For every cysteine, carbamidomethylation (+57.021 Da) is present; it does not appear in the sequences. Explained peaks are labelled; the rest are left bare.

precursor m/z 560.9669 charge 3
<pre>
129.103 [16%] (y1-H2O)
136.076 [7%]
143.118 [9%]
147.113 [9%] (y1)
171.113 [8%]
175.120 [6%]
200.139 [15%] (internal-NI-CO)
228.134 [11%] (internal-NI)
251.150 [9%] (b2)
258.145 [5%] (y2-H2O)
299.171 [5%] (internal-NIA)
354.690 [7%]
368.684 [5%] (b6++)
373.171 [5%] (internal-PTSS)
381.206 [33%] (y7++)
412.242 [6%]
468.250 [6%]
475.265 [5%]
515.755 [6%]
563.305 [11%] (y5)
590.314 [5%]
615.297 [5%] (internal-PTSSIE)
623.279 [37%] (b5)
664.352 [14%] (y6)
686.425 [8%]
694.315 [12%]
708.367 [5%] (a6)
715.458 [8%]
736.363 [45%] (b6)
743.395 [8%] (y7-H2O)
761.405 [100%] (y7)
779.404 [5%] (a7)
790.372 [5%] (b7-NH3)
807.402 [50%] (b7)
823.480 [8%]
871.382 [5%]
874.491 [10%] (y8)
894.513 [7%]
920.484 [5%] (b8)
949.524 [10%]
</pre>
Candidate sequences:
1. IHEENIAIPTSSIEK [0.99]
Modified residues: none | Theoretical neutral mass: 1679.8730 Da | Bond coverage: 8 of 14 | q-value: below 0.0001

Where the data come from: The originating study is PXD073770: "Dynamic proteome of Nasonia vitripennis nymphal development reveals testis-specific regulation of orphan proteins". Sample source (organism): Nasonia vitripennis. Proteolysis: trypsin. These spectra were measured on Q Exactive HF.